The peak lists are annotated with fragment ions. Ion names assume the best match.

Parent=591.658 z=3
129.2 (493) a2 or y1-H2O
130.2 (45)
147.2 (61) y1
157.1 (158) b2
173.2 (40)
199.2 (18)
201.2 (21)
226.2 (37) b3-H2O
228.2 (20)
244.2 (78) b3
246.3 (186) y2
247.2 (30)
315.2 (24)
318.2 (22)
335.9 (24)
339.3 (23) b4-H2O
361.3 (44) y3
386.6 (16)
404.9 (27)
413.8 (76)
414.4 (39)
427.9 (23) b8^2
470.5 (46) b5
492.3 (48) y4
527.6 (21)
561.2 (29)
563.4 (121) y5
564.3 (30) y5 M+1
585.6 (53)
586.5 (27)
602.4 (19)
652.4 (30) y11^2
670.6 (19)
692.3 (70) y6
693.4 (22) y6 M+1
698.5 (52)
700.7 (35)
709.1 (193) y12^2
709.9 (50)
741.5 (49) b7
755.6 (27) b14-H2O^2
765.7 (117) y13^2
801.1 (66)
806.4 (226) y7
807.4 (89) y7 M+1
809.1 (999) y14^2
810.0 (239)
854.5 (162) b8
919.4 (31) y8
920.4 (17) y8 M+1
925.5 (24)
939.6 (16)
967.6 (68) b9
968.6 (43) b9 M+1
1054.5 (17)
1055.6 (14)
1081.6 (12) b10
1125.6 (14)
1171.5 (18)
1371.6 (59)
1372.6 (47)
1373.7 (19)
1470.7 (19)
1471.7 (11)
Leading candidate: GVSILRDLINEAMDVK, probability 99%
Intensity explained: 73% | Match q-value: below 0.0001 | Precursor neutral mass: 1771.952 Da

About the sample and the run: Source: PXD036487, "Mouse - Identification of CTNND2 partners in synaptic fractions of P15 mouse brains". The sample was obtained from Mus musculus. Proteins were cut into peptides with trypsin. Mass spectrometer Orbitrap Fusion, fragmentation HCD. Low-resolution MS/MS; allow 0.5 m/z on fragment masses.